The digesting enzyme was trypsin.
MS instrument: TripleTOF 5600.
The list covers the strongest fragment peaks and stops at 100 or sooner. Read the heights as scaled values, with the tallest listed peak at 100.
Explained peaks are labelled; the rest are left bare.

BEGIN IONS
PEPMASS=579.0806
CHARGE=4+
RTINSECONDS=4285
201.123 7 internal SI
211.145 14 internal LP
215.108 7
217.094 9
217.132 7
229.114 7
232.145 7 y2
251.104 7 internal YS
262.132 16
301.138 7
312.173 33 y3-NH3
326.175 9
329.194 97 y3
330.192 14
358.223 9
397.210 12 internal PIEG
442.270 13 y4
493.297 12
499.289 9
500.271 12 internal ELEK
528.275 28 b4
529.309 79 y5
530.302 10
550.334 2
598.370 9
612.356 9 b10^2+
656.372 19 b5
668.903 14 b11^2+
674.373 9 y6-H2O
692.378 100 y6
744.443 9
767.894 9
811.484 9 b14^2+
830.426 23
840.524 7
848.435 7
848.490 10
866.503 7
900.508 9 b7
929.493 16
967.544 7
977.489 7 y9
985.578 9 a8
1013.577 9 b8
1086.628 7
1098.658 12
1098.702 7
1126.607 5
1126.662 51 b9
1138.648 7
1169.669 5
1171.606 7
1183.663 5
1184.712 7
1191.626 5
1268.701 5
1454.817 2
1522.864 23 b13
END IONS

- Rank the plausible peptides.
  1) RELEKPFLLPIEGVYSIPGR, 0.99